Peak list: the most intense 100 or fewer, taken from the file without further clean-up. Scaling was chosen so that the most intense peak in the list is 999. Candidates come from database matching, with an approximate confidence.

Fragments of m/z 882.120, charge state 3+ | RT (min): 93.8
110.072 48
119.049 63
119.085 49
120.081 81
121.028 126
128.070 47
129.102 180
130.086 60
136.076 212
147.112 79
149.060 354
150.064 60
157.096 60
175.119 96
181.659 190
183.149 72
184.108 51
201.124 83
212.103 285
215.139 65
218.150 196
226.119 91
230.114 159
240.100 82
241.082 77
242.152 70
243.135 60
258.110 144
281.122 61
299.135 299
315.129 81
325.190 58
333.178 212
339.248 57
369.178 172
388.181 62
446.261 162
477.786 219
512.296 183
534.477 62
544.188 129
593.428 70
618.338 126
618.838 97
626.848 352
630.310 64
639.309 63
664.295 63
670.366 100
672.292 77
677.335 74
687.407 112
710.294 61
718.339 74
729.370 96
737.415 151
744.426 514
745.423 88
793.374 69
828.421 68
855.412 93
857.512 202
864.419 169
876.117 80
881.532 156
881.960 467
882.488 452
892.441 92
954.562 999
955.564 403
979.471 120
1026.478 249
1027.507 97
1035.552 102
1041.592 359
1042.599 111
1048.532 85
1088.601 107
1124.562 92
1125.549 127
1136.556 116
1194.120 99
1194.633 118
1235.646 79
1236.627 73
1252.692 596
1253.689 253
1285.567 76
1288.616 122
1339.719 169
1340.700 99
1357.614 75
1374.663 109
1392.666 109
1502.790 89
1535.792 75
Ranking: {"QEGVSDGKLEVYSPNSPLGGALIDAK": "very strong"}
Mods: none; Chemical formula: C115H186N30O41; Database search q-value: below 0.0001; Organism: Mycobacterium tuberculosis; Measured neutral mass: 2643.338 Da; Order not shown by the fragments: Q1-E2, V4-V11, P14-N15, G20-L22
Fragment assignments: y1-H2O = 129.102, y1-NH3 = 130.086, Y immonium = 136.076, y1 = 147.112, int. GV = 157.096, int. PN-CO = 184.108, y2-NH3 = 201.124, int. PN = 212.103, int. LE-CO = 215.139, y2 = 218.150, a2 = 230.114, b2-H2O = 240.100, b2-NH3 = 241.082, int. GAL = 242.152, int. LE = 243.135, b2 = 258.110, int. SPN-H2O = 281.122, int. SPN = 299.135, b3 = 315.129, y3 = 333.178, int. SDGK = 388.181, y4 = 446.261, y10²⁺ = 477.786, y11-H2O²⁺ = 512.296, y13-NH3²⁺ = 618.338, y13-NH3²⁺ iso1 = 618.838, y13²⁺ = 626.848, y14²⁺ = 670.366, y7 = 687.407, y8 = 744.426, y8 iso1 = 745.423, b15-H2O²⁺ = 793.374, y9 = 857.512, p-H2O³⁺ = 876.117, y10 = 954.562, y10 iso1 = 955.564, b19²⁺ = 979.471, b10-NH3 = 1026.478, y11 = 1041.592, y11 iso1 = 1042.599, b11-H2O = 1124.562, b11-NH3 = 1125.549, y24²⁺ = 1194.120, y13-NH3 = 1235.646, y13 = 1252.692, y13 iso1 = 1253.689, b12-NH3 = 1288.616, y14 = 1339.719, b13-H2O = 1374.663, b13 = 1392.666, y15 = 1502.790

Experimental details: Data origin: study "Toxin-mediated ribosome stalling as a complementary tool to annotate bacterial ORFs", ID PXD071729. Source organism: Mycobacterium tuberculosis H37Rv. Digest: trypsin. Acquired on Orbitrap Eclipse.